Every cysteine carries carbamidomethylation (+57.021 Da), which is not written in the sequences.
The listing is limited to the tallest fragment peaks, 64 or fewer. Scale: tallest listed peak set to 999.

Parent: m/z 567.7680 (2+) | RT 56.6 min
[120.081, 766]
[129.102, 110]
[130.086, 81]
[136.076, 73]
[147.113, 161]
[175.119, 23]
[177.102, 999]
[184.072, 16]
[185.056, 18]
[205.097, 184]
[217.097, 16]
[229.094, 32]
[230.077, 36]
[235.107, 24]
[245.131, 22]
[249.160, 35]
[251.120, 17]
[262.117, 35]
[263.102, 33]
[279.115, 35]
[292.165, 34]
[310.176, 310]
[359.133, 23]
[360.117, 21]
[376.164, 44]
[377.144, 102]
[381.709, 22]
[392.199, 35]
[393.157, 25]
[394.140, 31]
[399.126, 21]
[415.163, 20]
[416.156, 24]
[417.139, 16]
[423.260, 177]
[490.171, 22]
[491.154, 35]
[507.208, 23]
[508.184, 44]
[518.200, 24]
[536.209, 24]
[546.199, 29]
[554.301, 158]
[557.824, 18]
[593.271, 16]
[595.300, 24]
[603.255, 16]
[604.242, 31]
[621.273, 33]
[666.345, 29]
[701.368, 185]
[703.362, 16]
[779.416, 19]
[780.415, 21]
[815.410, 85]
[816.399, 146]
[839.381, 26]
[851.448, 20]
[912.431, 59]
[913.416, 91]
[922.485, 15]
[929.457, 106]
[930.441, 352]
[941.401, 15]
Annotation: 147.113 y1, 310.176 y2, 423.260 y3, 554.301 y4, 701.368 y5, 815.410 y6, 930.441 y7, 205.097 b2, 129.102 y1-H2O, 130.086 y1-NH3, 292.165 y2-H2O, 913.416 y7-NH3, 416.156 b4-H2O, 417.139 b4-NH3, 177.102 a2, 230.077 int N(+0.98)N, 235.107 int FN(+0.98)-CO, 245.131 int ML, 251.120 int FM-CO, 262.117 int NF, 263.102 int FN(+0.98), 279.115 int FM, 377.144 int FN(+0.98)N, 392.199 int FML, 393.157 int NFM, 508.184 int N(+0.98)NFM, 120.081 immonium F, 136.076 immonium Y
Candidate peptides:
1) GFN(+0.98)NFMLYK (about even, 50%)
2) GFNN(+0.98)FMLYK (about even, 45%)
Too few site-determining ions to place the modification firmly.
Observed mass: 1133.521 Da

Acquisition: Sample: Homo sapiens. Digestion enzyme: trypsin. Ion dissociation was performed by HCD.